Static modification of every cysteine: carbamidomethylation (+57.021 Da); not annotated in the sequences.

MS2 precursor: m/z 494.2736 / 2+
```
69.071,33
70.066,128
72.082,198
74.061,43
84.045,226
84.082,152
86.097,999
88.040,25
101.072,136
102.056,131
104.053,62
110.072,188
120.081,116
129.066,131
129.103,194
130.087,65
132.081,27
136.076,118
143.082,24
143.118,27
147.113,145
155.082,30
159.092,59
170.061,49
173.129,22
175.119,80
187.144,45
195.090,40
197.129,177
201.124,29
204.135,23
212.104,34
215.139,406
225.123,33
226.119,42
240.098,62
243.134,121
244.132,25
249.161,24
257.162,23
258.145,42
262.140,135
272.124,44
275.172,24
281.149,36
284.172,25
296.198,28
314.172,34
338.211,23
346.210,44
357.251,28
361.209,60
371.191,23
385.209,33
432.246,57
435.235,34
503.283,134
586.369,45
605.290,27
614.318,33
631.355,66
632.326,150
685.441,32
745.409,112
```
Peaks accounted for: 147.113 y1 | 262.140 y2 | 361.209 y3 | 432.246 y4 | 503.283 y5 | 632.326 y6 | 745.409 y7 | 243.134 b2 | 129.103 y1-H2O | 130.087 y1-NH3 | 244.132 y2-H2O | 614.318 y6-H2O | 225.123 b2-H2O | 338.211 b3-H2O | 102.056 a1 | 215.139 a2 | 143.082 int. AA | 272.124 int. EAA | 314.172 int. IEA | 371.191 int. EAAV | 385.209 int. IEAA | 72.082 imm. V | 84.045 imm. E-H2O | 84.082 imm. K-NH3 | 86.097 imm. L/I | 88.040 imm. D
Leading candidate: EIIEAAVDK
ID confidence: 0.99
Modifications: none; Molecular formula: C43H74N10O16; Calculated monoisotopic mass: 986.5284 Da; Precursor error: +4.3 ppm; Matched intensity: 62%; Bond coverage: 7 of 8; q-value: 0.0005; Measured neutral mass: 986.533 Da; Order not shown by the fragments: E1-I2

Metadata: Peptides were produced with trypsin as the protease. The experiment used HCD for fragmentation.